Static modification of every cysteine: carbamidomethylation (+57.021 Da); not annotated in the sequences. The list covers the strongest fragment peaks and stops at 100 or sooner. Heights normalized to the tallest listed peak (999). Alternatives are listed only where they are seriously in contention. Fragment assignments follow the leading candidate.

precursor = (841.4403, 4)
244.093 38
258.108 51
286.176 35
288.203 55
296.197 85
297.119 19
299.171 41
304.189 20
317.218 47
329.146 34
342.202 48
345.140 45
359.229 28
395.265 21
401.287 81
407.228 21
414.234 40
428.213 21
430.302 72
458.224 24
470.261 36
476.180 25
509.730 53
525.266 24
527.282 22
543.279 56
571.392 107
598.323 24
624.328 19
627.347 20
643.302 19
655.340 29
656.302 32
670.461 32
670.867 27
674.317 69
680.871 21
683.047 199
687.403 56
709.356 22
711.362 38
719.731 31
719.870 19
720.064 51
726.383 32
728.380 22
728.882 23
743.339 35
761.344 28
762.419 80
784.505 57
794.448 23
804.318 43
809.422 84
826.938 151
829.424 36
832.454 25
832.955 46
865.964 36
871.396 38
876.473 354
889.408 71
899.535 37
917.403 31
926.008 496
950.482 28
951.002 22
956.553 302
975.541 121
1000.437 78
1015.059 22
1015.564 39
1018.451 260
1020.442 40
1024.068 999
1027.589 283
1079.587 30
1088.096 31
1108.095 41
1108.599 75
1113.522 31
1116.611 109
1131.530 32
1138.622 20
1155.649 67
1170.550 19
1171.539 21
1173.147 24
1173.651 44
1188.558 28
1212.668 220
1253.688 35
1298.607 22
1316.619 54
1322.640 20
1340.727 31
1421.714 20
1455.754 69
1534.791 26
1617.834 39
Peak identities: 317.218: y3 +VAK, 430.302: y4 +L, 687.403: y7 +AAD, 1253.688: y14, 627.347: y14++, 762.419: y16++ +NR, 826.938: y17++ +E, 876.473: y18++ +V, 926.008: y19++ +V, 975.541: y20++ +V, 1024.068: y21++ +P, 683.047: y21+++, 1088.096: y22++ +Q, 1116.611: y23++ +G, 1173.147: y24++ +L, 286.176: b3 +TIA, 414.234: b4 +Q, 543.279: b5 +E, 674.317: b6 +M, 761.344: b7 +S, 889.408: b8 +Q, 1018.451: b9 +E, 1131.530: b10 +L, 1188.558: b11 +G, 1316.619: b12 +Q, 1138.622: y13-H2O, 1015.059: y21-H2O++, 1015.564: y21-NH3++, 1079.587: y22-NH3++, 1108.095: y23-NH3++, 525.266: b5-H2O, 656.302: b6-H2O, 743.339: b7-H2O, 871.396: b8-H2O, 1000.437: b9-H2O, 1113.522: b10-H2O, 1170.550: b11-H2O, 1171.539: b11-NH3, 1298.607: b12-H2O, 244.093: EN internal, 258.108: QE internal, 296.197: PVV internal, 299.171: LGQ internal, 329.146: AQE internal, 345.140: SQE internal, 395.265: PVVV internal, 428.213: QELG internal, 458.224: SQEL internal, 476.180: QEMS internal, 1108.599: y23-NH3++ M+1, 1173.651: y24++ M+1
First choice: TIAQEMSQELGQPVVVENRPGAGGNIAADLVAK
Assignment confidence: 99%
Mods: none
Calculated monoisotopic mass: 3361.7300 Da
Share of listed intensity explained: 64%
Bonds covered: 19 of 32
Protein: Probable extra-cytoplasmic solute receptor (H16_B0053, Q0K565)
Position in protein: 74-106
Neutral mass: 3361.732 Da
Probably mixed in: LLDQGQAGDNVGLLLR, charge 2, m/z 841.47; its peaks: 288.203: y2, 342.202: b3, 401.287: y3, 470.261: b4, 527.282: b5, 571.392: y5, 655.340: b6, 670.461: y6, 726.383: b7, 784.505: y7, 899.535: y8, 956.553: y9, 1027.589: y10, 1155.649: y11, 1212.668: y12, 1340.727: y13, 1455.754: y14

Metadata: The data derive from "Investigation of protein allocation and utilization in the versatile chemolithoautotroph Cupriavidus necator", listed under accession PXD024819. Organism of origin: Cupriavidus necator H16. The sample: strain: H16 (DSM 428); genome: GCA_000009285.2; material: whole cells; setting: chemostat steady state; medium: minimal medium, ammonium limitation (fructose carbon source); dilution rate: 0.20 per hour. The proteins were cleaved with trypsin. Acquired on Q Exactive HF with HCD.